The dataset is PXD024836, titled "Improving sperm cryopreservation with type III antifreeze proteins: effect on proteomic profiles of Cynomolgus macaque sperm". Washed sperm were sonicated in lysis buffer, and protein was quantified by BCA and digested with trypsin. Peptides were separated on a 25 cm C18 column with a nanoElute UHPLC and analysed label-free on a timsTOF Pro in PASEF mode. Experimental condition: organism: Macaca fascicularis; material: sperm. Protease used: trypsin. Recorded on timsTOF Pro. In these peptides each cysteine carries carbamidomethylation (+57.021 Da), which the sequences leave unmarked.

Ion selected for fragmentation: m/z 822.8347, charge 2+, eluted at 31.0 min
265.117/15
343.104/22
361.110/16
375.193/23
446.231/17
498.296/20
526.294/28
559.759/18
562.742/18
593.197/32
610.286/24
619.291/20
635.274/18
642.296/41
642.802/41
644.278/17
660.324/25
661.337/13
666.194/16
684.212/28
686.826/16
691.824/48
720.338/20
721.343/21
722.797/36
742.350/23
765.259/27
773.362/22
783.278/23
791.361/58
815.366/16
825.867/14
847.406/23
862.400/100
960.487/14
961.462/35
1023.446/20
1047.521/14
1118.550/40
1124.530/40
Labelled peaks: 343.104 = b3-H2O; 361.110 = b3; 375.193 = y3; 446.231 = y4; 660.324 = y6; 666.194 = b5-H2O; 684.212 = b5; 722.797 = y12²⁺; 765.259 = b6-H2O; 773.362 = y7-H2O; 783.278 = b6; 791.361 = y7; 862.400 = y8; 961.462 = y9; 1124.530 = y10
Best match: EACCYVAMDVAAER (99%)
Monoisotopic mass: 1643.6742 Da
Precursor error: -11.8 ppm
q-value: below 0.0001
Measured neutral mass: 1643.655 Da
Residues whose order the peaks leave open: E1-A2, D9-V10, A12-R14